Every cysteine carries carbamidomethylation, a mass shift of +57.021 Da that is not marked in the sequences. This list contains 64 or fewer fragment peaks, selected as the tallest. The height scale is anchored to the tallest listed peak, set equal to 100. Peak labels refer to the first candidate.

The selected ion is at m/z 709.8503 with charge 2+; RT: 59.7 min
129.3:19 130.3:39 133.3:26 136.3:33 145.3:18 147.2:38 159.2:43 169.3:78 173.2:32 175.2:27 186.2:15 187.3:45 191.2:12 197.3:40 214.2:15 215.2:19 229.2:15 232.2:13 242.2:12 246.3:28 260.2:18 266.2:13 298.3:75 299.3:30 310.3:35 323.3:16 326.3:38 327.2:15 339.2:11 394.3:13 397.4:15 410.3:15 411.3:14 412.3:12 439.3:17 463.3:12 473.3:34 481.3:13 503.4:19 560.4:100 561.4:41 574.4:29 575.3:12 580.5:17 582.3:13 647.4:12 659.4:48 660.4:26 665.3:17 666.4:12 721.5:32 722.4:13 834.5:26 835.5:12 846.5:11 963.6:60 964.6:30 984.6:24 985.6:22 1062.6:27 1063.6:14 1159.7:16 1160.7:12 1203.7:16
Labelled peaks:
- 129.3: y1-H2O
- 136.3: imm Y
- 145.3: a2
- 147.2: y1
- 173.2: b2
- 232.2: a3
- 242.2: b3-H2O
- 260.2: b3
- 310.3: y2
- 339.2: b4-H2O
- 473.3: y3
- 574.4: y4
- 575.3: y4 isotope
- 580.5: y9++
- 721.5: y5
- 722.4: y5 isotope
- 834.5: y6
- 835.5: y6 isotope
- 963.6: y7
- 964.6: y7 isotope
- 1062.6: y8
- 1063.6: y8 isotope
- 1159.7: y9
- 1160.7: y9 isotope
Potential peptides:
  DGSPVEIFTYYK, 0.99
Elemental formula: C67H95N13O21; Calculated monoisotopic mass: 1417.6765 Da; Error: +6.7 ppm; Share of listed intensity explained: 35%; Bonds covered: 10 of 11; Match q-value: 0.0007; From protein: Tricarboxylate carrier, putative (Tb09.160.2910, Q38FB0); Protein positions: 314-325; Species: Trypanosoma brucei; Observed mass: 1417.686 Da

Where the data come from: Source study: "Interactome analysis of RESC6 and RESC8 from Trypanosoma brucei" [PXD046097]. The biological source of the sample is Trypanosoma brucei. Experimental condition: strain: procyclic form 29-13; material: mitochondrial extract; extract: streptavidin pulldown of biotinylated proteins; genotype: parental (no TurboID). The protease here was trypsin. Mass spectrometer: Orbitrap Fusion Lumos. Fragmentation method: HCD. The fragment scans are low resolution (about ±0.5 m/z).